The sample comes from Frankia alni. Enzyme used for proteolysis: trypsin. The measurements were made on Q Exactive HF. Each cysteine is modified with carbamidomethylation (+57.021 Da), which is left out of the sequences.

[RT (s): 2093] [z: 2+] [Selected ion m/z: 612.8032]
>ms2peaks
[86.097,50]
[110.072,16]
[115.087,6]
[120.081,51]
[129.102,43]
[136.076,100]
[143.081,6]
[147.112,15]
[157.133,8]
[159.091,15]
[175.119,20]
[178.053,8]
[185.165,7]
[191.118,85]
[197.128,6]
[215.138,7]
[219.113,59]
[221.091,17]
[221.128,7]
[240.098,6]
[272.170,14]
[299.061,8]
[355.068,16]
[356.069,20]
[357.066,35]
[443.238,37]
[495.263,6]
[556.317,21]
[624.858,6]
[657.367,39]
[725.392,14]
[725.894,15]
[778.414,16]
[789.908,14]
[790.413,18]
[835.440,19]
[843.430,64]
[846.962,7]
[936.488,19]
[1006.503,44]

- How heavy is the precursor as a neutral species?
  Multiplying (m/z − 1.00728) by 2 gives a neutral mass of 1223.592 Da.

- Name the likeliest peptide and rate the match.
  AFYGETIGNPR
Match confidence: firm

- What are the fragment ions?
  175.12 is y1, 272.17 is y2, 443.24 is y4, 556.32 is y5, 657.37 is y6, 843.43 is y8, 1006.50 is y9, 219.11 is b2, 191.12 is a2, 197.13 is int. TI-H2O, 215.14 is int. TI, 221.09 is int. YG, 86.10 is L/I immonium, 120.08 is F immonium, 136.08 is Y immonium

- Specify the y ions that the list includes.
  y1, y2, y4, y5, y6, y8 and y9.

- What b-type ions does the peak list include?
  b2.

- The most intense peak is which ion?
  mz=136.076; ion=Y immonium; description=the immonium ion of tyrosine

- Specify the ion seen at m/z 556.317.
  You are looking at y5 at m/z 556.317, which corresponds to the last 5 residues (IGNPR), charge 1+.